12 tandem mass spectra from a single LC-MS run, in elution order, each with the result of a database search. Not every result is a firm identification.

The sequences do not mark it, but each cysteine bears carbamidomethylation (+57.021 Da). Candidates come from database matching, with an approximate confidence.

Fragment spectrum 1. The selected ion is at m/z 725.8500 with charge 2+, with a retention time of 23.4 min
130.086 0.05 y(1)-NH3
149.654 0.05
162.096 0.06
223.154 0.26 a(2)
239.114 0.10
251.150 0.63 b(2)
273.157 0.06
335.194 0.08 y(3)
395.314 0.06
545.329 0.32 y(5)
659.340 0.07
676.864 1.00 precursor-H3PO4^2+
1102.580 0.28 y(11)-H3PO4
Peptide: HLSESS[+79.9663]GKPLSTK
Certainty: 30%
Not ruled out: HLSES[+79.9663]SGKPLSTK (30%); HLS[+79.9663]ESSGKPLSTK (25%)

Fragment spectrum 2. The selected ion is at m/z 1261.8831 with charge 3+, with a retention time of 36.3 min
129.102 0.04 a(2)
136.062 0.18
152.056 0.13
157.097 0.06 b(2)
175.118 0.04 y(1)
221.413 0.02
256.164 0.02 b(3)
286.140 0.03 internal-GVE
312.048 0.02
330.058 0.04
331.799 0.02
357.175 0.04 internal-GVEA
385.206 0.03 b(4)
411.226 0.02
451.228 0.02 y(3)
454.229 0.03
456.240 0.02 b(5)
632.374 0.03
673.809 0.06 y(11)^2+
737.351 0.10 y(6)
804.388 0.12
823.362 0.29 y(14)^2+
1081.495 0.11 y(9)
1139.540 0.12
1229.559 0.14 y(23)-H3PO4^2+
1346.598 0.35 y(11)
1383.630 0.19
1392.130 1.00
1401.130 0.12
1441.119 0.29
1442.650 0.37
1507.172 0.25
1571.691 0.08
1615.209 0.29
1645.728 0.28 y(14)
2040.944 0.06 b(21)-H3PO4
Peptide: VGVEASEETPQTSSSSARPGT[+79.9663]PSDHQSQEASQFER
Certainty: 35%
Not ruled out: VGVEASEETPQTSS[+79.9663]SSARPGTPSDHQSQEASQFER (10%); VGVEASEET[+79.9663]PQTSSSSARPGTPSDHQSQEASQFER (10%); VGVEASEETPQTSSSS[+79.9663]ARPGTPSDHQSQEASQFER (10%)

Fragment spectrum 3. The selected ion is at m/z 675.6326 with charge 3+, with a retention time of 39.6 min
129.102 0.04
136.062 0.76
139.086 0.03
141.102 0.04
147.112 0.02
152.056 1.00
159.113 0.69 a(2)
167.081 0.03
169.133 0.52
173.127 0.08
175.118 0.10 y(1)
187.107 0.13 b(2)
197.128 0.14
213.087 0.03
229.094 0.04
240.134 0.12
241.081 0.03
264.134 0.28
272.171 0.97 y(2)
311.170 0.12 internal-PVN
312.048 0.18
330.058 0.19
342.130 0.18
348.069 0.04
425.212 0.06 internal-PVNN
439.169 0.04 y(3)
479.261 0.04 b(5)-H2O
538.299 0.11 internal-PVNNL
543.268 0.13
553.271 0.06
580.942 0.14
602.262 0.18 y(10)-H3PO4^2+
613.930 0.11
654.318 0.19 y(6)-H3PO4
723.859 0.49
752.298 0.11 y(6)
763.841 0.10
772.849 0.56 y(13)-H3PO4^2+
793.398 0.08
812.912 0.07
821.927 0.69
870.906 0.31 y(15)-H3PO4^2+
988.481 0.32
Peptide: SVPVNNLPERS[+79.9663]PTDS[+79.9663]PR
Certainty: 90%
Molecular formula: C78H131N25O34P2
Intensity explained: 38%

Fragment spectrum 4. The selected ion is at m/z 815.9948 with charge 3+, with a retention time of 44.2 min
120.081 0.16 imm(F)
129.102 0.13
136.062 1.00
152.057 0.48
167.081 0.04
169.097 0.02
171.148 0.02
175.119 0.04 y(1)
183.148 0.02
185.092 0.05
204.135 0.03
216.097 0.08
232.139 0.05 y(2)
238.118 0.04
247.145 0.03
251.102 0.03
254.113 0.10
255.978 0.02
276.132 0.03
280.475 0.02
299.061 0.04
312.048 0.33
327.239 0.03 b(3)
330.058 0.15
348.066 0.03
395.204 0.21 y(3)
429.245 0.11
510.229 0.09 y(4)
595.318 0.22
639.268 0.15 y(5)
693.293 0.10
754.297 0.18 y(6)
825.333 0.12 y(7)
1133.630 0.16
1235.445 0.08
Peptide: KVVDYSQFQES[+79.9663]DDADEDYGR
Certainty: 55%
Not ruled out: KVVDYS[+79.9663]QFQESDDADEDYGR (20%); KVVDY[+79.9663]SQFQESDDADEDYGR (15%)

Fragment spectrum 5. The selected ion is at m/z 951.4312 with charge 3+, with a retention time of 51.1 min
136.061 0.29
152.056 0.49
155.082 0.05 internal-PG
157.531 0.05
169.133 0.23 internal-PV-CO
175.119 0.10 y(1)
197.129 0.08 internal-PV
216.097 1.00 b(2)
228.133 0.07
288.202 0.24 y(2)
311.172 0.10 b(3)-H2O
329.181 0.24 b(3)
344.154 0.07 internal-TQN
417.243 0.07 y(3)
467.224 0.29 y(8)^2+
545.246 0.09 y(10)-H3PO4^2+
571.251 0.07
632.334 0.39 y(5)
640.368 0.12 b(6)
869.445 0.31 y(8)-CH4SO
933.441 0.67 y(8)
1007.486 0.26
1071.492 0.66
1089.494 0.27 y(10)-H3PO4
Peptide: SQLPTLEQDGGTQNPVSS[+79.9663]PGM[+15.9949]SQELR
Certainty: 70%
Not ruled out: SQLPTLEQDGGTQNPVS[+79.9663]SPGM[+15.9949]SQELR (15%)

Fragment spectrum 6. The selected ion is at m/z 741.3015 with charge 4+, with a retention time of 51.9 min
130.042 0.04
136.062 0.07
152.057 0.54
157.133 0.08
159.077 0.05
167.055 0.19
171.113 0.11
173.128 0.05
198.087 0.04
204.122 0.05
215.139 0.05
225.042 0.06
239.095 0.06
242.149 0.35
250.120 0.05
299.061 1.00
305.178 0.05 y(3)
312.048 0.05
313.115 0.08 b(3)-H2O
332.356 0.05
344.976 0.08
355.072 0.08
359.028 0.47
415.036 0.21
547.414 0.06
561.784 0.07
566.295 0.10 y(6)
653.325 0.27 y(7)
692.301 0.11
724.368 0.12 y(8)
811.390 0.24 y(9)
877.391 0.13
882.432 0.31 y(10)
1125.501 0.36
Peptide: DSQDAS[+79.9663]AEQSDHDDEVASLASASGGFGTK
Certainty: 20%
Not ruled out: DS[+79.9663]QDASAEQSDHDDEVASLASASGGFGTK (15%); DSQDASAEQS[+79.9663]DHDDEVASLASASGGFGTK (15%); DSQDASAEQSDHDDEVAS[+79.9663]LASASGGFGTK (15%)

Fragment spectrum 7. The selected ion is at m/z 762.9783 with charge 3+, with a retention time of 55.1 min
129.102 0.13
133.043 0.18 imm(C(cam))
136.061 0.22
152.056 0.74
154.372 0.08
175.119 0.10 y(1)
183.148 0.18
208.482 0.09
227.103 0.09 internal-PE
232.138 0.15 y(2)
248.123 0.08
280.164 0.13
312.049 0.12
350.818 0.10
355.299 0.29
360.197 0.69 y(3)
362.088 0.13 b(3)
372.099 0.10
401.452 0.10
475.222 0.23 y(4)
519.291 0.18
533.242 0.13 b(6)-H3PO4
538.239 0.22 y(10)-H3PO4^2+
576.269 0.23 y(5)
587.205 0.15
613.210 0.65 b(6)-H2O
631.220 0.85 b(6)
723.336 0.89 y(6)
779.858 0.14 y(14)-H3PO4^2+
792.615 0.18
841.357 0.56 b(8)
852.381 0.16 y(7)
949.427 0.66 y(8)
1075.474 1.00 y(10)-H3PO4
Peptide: HGS[+79.9663]PTAPICLGS[+79.9663]PEFTDQGR
Certainty: 98%
Molecular formula: C90H141N27O37P2S
Intensity explained: 71%

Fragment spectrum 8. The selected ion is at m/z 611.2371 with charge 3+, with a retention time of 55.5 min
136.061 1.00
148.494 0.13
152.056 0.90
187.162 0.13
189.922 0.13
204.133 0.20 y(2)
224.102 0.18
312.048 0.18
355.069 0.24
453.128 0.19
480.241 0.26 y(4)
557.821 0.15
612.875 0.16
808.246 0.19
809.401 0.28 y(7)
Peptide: RESCGS[+79.9663]S[+79.9663]VLTDFEGK
Certainty: 20%
Not ruled out: RES[+79.9663]CGS[+79.9663]SVLTDFEGK (20%); RES[+79.9663]CGSS[+79.9663]VLTDFEGK (15%)

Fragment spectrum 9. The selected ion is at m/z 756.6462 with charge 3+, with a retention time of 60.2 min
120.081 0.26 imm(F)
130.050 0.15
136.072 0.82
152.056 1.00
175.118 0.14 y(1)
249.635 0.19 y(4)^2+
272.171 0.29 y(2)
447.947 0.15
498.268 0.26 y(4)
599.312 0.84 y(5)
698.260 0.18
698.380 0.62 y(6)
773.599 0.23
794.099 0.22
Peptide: YQPLAS[+79.9663]TAS[+79.9663]DNDFVTPEPR
Certainty: 30%
Not ruled out: YQPLAST[+79.9663]AS[+79.9663]DNDFVTPEPR (15%); YQPLAS[+79.9663]T[+79.9663]ASDNDFVTPEPR (15%); Y[+79.9663]QPLAS[+79.9663]TASDNDFVTPEPR (10%)

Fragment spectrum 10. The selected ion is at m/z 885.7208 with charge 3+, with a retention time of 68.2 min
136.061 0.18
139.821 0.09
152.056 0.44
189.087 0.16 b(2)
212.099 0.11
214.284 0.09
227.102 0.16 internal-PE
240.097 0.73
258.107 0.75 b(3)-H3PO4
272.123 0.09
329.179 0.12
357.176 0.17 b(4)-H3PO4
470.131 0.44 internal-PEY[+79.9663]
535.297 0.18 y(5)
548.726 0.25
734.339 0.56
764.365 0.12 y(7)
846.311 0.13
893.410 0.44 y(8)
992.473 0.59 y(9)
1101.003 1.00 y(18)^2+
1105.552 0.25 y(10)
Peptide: TSS[+79.9663]VPEY[+79.9663]VYNLHLVENDFVGGR
Certainty: 40%
Not ruled out: TSS[+79.9663]VPEYVY[+79.9663]NLHLVENDFVGGR (30%); TS[+79.9663]SVPEY[+79.9663]VYNLHLVENDFVGGR (5%)

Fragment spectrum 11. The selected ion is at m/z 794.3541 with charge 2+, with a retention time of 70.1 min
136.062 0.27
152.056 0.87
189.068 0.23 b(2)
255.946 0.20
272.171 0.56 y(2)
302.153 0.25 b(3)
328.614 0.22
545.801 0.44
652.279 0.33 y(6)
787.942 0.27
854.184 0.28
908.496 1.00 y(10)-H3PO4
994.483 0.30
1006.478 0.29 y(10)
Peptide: MGLLS[+79.9663]PSGIGGVS[+79.9663]PR
Certainty: 90%
Molecular formula: C61H108N18O25P2S
Intensity explained: 48%

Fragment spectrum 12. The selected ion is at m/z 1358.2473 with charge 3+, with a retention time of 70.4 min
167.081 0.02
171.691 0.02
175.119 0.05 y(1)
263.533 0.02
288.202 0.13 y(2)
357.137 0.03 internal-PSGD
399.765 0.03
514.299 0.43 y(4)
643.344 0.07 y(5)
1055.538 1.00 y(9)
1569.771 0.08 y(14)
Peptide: GDSEDGS[+79.9663]PSGTNAETPSGDDFSLSLADTNLPSEVEPELR
Certainty: 20%
Not ruled out: GDSEDGSPSGTNAET[+79.9663]PSGDDFSLSLADTNLPSEVEPELR (10%); GDSEDGSPSGTNAETPSGDDFSLS[+79.9663]LADTNLPSEVEPELR (5%)

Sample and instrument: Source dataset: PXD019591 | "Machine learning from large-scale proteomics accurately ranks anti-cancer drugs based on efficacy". The sample material stems from Homo sapiens. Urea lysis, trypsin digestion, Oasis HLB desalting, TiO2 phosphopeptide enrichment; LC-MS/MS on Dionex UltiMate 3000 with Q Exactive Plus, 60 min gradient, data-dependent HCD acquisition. The proteins were cleaved with trypsin. Tandem mass spectra were obtained on Q Exactive Plus.